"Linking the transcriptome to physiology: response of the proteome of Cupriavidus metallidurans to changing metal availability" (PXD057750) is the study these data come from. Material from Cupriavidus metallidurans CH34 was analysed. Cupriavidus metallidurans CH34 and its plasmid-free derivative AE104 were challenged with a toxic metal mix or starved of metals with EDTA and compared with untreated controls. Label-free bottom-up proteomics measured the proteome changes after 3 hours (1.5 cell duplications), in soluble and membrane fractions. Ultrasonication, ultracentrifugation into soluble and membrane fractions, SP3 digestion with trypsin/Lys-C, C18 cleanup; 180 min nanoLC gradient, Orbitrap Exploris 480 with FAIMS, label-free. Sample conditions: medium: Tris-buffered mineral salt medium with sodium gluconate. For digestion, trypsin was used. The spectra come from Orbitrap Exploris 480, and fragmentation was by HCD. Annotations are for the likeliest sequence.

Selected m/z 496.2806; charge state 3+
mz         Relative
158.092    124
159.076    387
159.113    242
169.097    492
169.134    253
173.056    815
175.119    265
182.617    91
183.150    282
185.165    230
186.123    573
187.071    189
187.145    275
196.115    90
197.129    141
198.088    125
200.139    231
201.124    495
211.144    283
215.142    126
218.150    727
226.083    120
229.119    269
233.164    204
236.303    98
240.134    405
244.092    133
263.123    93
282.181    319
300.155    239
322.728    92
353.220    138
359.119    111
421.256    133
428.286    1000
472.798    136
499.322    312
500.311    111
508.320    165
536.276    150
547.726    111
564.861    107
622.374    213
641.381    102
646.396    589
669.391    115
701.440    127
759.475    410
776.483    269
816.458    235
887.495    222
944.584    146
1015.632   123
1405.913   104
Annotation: 428.286 -> y4, 173.056 -> b2, 218.150 -> y2, 646.396 -> y6, 201.124 -> y2-NH3, 169.097 -> internal-AP, 759.475 -> y7, 159.076 -> internal-DA-CO, 282.181 -> internal-APL, 499.322 -> y5, 211.144 -> internal-PL, 183.150 -> internal-PL-CO, 229.119 -> internal-DL, 300.155 -> internal-ADL, 200.139 -> y2-H2O, 622.374 -> y11++, 187.071 -> internal-DA, 508.320 -> y9++, 944.584 -> y8, 353.220 -> internal-APLA, 472.798 -> y8++, 244.092 -> b3, 1015.632 -> y9, 226.083 -> b3-H2O, 359.119 -> b4, 564.861 -> y10++
Possible peptides:
1) GDADLAK[+57.0215]IFAPLAK - 0.90
Chemical formula: C68H111N17O20
Calculated monoisotopic mass: 1485.8191 Da
Matched intensity: 62%
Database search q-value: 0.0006
Protein: Isocitrate dehydrogenase [NADP] (icdA, Q1LGX5)
Location: 681-694
Organism: Cupriavidus metallidurans